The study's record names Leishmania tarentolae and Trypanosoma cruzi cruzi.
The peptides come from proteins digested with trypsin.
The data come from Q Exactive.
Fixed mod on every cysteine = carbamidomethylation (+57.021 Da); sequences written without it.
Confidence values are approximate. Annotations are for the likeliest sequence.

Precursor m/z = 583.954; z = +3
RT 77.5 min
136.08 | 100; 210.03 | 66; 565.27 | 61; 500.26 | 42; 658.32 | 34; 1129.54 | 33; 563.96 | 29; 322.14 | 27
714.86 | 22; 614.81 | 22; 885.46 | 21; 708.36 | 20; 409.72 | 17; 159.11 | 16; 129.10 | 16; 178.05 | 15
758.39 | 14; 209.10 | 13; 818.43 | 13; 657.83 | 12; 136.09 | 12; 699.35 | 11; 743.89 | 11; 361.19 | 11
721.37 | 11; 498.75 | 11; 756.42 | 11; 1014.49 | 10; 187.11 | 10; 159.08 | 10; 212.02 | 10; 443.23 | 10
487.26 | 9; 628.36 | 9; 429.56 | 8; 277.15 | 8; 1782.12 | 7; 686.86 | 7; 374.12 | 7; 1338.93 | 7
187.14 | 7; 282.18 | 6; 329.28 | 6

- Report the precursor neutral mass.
  1748.840 Da, the result of (m/z minus 1.00728) times 3.

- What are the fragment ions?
  * 500.26 = y4
* 628.36 = y5
* 756.42 = y7
* 885.46 = y8
* 443.23 = y8 2+
* 1014.49 = y9
* 1129.54 = y10
* 565.27 = y10 2+
* 614.81 = y11 2+
* 658.32 = y12 2+
* 714.86 = y13 2+
* 159.08 = b2
* 322.14 = b3
* 498.75 = y9-H2O 2+
* 159.11 = int. SV-CO
* 187.11 = int. SV
* 277.15 = int. YL
* 374.12 = int. N(deam)EE
* 136.08 = immonium Y

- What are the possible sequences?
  {"TGYLSVN(deam)EEGAKPMPR": "99%"}

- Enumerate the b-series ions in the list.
  b2 and b3.

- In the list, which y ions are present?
  y4, y5, y7, y8, y9, y10, y11, y12 and y13.

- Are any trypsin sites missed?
  It has none.